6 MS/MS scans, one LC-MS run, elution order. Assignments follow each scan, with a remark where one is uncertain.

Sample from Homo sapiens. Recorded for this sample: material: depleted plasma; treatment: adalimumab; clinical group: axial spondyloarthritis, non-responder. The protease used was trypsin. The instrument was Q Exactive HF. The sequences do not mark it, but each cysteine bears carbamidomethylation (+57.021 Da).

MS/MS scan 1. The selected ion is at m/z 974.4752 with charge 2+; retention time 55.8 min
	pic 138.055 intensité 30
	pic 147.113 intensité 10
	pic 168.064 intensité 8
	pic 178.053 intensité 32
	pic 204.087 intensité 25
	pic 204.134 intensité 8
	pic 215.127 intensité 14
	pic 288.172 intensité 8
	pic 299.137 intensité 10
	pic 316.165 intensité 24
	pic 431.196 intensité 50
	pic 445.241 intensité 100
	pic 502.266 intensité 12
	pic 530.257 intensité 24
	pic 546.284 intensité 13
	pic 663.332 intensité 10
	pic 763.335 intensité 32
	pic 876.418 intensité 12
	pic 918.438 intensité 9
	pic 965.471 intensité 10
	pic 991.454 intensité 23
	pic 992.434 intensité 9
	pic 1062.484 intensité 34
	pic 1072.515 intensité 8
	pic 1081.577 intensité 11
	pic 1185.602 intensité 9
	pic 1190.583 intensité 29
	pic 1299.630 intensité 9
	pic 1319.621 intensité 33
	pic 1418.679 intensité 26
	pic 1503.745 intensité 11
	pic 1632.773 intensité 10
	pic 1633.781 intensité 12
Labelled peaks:
147.113 → y1
204.134 → y2
288.172 → a2
316.165 → b2
431.196 → b3
445.241 → y5
502.266 → a4
530.257 → b4
546.284 → y6
763.335 → y8
876.418 → y9
965.471 → precursor-H2O 2+
991.454 → y10
1062.484 → y11
1072.515 → b9
1185.602 → b10
1190.583 → y12
1319.621 → y13
1418.679 → y14
1503.745 → b13
1632.773 → y16
1633.781 → y16 isotope
What it could be:
1. IW(ox)DVVEKADIGCTPGSGK: moderate, 75%
Precursor neutral mass: 1946.936 Da

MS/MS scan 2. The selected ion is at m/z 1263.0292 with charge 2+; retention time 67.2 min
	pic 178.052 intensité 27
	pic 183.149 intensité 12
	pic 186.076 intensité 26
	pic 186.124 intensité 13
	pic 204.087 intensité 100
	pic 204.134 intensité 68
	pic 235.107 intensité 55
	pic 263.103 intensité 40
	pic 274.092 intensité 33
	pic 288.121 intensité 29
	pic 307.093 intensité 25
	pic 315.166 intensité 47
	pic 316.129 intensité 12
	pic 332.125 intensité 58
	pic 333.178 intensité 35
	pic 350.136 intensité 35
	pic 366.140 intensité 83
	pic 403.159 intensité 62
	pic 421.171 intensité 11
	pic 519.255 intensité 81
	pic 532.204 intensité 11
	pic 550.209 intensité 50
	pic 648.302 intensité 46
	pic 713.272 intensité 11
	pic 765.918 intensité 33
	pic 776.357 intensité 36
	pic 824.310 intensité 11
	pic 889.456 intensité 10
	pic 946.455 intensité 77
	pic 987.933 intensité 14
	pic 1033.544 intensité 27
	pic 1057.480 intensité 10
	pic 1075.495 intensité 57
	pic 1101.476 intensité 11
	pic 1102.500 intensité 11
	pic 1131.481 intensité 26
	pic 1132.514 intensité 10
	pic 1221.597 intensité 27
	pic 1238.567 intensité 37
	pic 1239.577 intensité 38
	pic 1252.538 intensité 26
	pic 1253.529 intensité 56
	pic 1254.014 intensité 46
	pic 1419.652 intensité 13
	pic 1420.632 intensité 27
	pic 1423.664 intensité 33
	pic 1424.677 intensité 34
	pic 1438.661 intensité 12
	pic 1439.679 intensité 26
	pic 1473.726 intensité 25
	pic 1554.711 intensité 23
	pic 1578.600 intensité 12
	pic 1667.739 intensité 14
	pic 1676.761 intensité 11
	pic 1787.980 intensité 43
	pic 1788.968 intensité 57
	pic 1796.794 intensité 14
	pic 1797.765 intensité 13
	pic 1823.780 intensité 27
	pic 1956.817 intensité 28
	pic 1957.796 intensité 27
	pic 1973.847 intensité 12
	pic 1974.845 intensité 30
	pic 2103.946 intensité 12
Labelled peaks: none
What it could be: unidentified
Precursor neutral mass: 2524.044 Da

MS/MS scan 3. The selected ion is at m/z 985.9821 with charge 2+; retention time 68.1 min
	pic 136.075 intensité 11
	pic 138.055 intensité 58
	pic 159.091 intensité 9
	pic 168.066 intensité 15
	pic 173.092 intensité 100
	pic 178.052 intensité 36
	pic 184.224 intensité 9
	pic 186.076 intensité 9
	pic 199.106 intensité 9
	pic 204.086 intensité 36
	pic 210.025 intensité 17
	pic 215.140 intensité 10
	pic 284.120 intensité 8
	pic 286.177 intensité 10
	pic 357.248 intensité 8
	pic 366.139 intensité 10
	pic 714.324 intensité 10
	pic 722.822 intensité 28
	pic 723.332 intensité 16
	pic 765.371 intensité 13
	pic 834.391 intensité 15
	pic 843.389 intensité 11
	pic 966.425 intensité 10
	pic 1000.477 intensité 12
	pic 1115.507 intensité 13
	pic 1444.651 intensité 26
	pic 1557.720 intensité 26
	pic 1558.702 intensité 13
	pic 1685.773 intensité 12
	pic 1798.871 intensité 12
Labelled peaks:
136.075 → Y immonium
173.092 → y2
199.106 → b2
286.177 → y3
714.324 → b14-NH3 2+
722.822 → b14 2+
834.391 → b16-H2O 2+
843.389 → b16 2+
1000.477 → b9
1115.507 → b10
1444.651 → b14
1557.720 → b15
1685.773 → b16
1798.871 → b17
What it could be:
1. TPFVTHPGYDTGNGIQLPG: strong, 90%
Modified residues: none; Bonds covered: 7 of 18; Protein match: Fibronectin (FN1, P02751); Precursor neutral mass: 1969.950 Da

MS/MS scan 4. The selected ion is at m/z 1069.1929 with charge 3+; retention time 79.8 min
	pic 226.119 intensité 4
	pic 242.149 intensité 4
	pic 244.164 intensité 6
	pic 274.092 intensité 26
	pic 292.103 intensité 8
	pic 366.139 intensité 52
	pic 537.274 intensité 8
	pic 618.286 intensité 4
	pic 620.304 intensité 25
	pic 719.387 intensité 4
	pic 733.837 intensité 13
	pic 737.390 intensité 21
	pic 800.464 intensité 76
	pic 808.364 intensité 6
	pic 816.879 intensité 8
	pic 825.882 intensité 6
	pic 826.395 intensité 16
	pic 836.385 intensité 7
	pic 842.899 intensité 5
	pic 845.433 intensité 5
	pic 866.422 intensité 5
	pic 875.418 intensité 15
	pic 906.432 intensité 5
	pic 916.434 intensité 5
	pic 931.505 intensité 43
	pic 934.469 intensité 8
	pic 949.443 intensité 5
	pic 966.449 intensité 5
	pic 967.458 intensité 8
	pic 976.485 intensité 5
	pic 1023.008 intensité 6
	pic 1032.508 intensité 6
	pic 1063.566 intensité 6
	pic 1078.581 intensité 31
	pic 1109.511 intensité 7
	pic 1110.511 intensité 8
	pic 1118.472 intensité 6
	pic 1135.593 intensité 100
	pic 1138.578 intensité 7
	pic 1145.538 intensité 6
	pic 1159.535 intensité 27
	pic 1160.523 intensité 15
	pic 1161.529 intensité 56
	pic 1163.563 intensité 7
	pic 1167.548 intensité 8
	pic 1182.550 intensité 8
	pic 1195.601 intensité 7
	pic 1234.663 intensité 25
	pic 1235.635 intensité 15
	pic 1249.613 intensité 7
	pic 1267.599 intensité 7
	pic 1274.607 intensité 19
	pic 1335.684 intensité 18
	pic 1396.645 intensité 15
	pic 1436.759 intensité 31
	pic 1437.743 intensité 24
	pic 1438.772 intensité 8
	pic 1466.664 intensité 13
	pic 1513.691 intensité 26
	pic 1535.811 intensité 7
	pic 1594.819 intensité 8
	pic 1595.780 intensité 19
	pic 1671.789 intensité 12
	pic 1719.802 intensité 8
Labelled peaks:
537.274 → b5
620.304 → b6-H2O
719.387 → b7-H2O
737.390 → b7
800.464 → y7
826.395 → b16-H2O 2+
931.505 → y8
1078.581 → y9
1110.511 → b10
1135.593 → y10
1167.548 → b11
1234.663 → y11
1335.684 → y12
1396.645 → b13
1436.759 → y13
1535.811 → y14
What it could be:
1. HQGTITVN(deam)EEGTQATTVTTVGFMPLSTQVR selected as M+1: weak, 40%
2. HQGTITVNEEGTQ(deam)ATTVTTVGFMPLSTQVR selected as M+1: very weak, 25%
3. HQGTITVN(deam)EEGTQ(deam)ATTVTTVGFMPLSTQVR: very weak, 10%
Precursor neutral mass: 3204.557 Da (M+1 peak)

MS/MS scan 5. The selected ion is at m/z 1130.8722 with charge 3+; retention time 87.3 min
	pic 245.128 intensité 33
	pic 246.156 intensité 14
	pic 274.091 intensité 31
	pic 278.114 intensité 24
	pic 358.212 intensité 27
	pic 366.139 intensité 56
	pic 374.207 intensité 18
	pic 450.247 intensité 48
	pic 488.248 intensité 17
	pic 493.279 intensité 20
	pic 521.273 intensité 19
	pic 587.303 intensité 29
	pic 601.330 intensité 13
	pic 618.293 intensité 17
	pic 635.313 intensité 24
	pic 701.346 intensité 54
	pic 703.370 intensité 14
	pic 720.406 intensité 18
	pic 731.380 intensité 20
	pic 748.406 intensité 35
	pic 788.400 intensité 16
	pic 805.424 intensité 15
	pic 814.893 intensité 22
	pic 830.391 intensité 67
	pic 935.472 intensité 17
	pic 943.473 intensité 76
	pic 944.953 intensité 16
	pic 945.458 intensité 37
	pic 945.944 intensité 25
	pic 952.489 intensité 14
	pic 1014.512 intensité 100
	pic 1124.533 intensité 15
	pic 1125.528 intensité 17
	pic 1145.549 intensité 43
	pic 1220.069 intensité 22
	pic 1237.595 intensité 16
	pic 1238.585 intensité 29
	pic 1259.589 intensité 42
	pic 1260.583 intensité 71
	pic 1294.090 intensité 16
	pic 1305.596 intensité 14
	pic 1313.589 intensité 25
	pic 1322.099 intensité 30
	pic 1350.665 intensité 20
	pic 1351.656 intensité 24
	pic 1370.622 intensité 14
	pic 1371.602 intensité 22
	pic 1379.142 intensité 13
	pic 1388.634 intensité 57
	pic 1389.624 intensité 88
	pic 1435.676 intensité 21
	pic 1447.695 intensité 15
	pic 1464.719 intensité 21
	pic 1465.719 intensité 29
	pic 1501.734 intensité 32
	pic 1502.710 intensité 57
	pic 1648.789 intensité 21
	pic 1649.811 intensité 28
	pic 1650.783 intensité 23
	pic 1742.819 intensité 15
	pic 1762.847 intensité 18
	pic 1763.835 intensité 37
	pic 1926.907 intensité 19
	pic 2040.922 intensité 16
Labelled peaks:
245.128 → b2
246.156 → y2
278.114 → internal YN
358.212 → b3
374.207 → internal PLY
450.247 → y4
488.248 → internal PLYN
493.279 → a4
521.273 → b4
587.303 → y5
601.330 → internal PLYNL
618.293 → b5-NH3
635.313 → b5
701.346 → y6
720.406 → a6
731.380 → b6-NH3
748.406 → b6
788.400 → b7-NH3
805.424 → b7
830.391 → y7
935.472 → b8-NH3
943.473 → y8
952.489 → b8
1014.512 → y9
1125.528 → y19-H2O 2+
1145.549 → y10
1220.069 → y21 2+
1237.595 → b11
1259.589 → y11
1313.589 → y23-NH3 2+
1322.099 → y23 2+
1350.665 → b12
1370.622 → y12-H2O
1371.602 → y12-NH3
1388.634 → y12
1435.676 → y25 2+
1447.695 → b13-NH3
1464.719 → b13
1465.719 → b13 isotope
1501.734 → y13
1648.789 → y14
1742.819 → b15
1763.835 → y15
1926.907 → y16
2040.922 → y17
What it could be:
1. FPLYNLGFGNNLNYN(deam)FLENMALENHGFAR: weak, 50%
2. FPLYNLGFGNNLNYNFLEN(deam)MALENHGFAR: very weak, 20%
3. FPLYNLGFGNNLN(deam)YNFLENMALENHGFAR: very weak, 15%
4. FPLYNLGFGN(deam)NLNYNFLENMALENHGFAR: very weak, 10%
Protein match: Inter-alpha-trypsin inhibitor heavy chain H3 (ITIH3, Q06033); Precursor neutral mass: 3389.595 Da

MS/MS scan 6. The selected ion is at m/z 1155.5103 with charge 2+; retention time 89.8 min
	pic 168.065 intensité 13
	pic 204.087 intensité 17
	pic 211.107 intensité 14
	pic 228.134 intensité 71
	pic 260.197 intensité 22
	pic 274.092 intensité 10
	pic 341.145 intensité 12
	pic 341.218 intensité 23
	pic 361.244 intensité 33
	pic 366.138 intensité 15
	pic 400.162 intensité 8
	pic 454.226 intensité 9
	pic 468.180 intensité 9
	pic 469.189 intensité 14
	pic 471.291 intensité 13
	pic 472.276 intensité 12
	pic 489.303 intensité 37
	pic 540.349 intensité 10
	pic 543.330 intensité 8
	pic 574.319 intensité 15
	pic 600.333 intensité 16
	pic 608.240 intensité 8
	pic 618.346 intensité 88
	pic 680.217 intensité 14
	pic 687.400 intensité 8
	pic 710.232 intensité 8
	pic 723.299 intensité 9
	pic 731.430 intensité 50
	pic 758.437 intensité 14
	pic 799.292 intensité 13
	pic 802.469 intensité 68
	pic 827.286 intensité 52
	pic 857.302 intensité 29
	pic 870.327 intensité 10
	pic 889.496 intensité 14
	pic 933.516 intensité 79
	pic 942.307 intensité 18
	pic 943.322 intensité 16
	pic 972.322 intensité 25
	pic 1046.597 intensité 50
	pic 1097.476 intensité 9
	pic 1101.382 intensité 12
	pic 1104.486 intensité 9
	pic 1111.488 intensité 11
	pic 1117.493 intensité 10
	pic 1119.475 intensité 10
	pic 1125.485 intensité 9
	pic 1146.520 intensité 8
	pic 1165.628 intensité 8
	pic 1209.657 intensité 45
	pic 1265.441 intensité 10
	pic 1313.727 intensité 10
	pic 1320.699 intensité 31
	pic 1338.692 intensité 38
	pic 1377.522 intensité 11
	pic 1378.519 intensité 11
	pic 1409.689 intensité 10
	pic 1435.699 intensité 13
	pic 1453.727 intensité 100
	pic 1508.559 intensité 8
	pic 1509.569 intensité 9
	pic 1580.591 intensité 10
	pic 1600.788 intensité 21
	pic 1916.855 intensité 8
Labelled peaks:
211.107 → b2-NH3
228.134 → b2
260.197 → y2
341.218 → b3
361.244 → y3
471.291 → y4-H2O
472.276 → y4-NH3
489.303 → y4
600.333 → y5-H2O
618.346 → y5
710.232 → b6
731.430 → y6
802.469 → y7
857.302 → b7
933.516 → y8
972.322 → b8
1046.597 → y9
1097.476 → y18-NH3 2+
1209.657 → y10
1320.699 → y11-H2O
1338.692 → y11
1377.522 → b11
1378.519 → b11 isotope
1453.727 → y12
1508.559 → b12
1509.569 → b12 isotope
1600.788 → y13
What it could be:
1. VQLSNDFDEYIMAIEQTIK with an iron(III) ion in place of three protons (+52.911 Da) (unlocalised): strong, 90%
Protein match: Complement C3 (C3, P01024); Precursor neutral mass: 2309.006 Da